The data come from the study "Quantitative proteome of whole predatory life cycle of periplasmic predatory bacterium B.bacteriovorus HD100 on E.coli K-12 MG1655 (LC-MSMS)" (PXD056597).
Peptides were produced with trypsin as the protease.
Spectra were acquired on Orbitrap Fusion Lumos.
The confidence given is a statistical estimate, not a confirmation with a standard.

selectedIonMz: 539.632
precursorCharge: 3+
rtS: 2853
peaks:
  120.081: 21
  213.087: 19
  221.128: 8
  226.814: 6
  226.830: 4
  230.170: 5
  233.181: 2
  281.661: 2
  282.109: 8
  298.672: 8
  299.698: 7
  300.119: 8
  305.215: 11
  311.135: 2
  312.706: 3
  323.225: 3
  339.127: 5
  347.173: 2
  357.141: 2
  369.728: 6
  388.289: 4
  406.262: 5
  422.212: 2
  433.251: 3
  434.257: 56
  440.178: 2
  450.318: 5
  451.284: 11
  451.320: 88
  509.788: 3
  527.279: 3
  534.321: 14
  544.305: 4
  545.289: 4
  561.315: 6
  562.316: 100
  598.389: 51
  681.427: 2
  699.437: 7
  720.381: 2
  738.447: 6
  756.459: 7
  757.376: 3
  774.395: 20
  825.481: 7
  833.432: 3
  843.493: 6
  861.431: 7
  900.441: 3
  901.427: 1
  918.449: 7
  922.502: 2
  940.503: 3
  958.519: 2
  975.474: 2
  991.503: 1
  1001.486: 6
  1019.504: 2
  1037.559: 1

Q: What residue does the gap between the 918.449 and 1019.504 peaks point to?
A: The residue mass of threonine (T) is 101.048, which matches the gap of 101.055.

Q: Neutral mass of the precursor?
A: (m/z − 1.00728) × 3 = 1615.874 Da.

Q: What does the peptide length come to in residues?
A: The peptide is 9 residues long.

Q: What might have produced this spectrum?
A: [TMTpro]-EQPDSGTFK[TMTpro] (confidence 0.99)

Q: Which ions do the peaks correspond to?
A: [(120.081, "immonium F"), (213.087, "int PD"), (282.109, "int PDS-H2O"), (299.698, "y(2)++"), (300.119, "int PDS"), (305.215, "intact tag"), (357.141, "int PDSG"), (369.728, "y(4)-H2O++"), (406.262, "a(1)"), (434.257, "b(1)"), (451.320, "y(1)"), (534.321, "a(2)"), (544.305, "b(2)-H2O"), (545.289, "b(2)-NH3"), (562.316, "b(2)"), (598.389, "y(2)"), (681.427, "y(3)-H2O"), (699.437, "y(3)"), (738.447, "y(4)-H2O"), (756.459, "y(4)"), (757.376, "b(4)-NH3"), (774.395, "b(4)"), (825.481, "y(5)-H2O"), (833.432, "a(5)"), (843.493, "y(5)"), (861.431, "b(5)"), (900.441, "b(6)-H2O"), (901.427, "b(6)-NH3"), (918.449, "b(6)"), (940.503, "y(6)-H2O"), (958.519, "y(6)"), (991.503, "a(7)"), (1001.486, "b(7)-H2O"), (1019.504, "b(7)"), (1037.559, "y(7)-H2O")]

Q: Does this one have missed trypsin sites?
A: No.